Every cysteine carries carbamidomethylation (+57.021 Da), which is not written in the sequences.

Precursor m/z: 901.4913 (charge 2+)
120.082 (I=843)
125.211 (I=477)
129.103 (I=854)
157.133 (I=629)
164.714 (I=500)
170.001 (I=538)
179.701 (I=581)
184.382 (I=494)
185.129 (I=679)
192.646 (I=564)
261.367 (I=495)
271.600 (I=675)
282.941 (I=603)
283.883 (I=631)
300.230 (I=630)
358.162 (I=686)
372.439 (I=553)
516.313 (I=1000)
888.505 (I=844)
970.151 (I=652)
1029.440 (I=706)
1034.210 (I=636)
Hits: {"ALEDITASIAMAVIQQK": "60%"}
Marked peaks: 516.313 is y4 | 888.505 is y8 | 185.129 is b2 | 129.103 is y1-H2O | 157.133 is a2 | 358.162 is internal LED

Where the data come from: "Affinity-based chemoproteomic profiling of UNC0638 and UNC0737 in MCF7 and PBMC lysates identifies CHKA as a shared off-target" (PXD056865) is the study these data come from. Sample species: Homo sapiens. The protease here was trypsin. The spectra were recorded on Q Exactive. Fragment m/z values are singly charged equivalents where a charge could be assigned, and as recorded otherwise.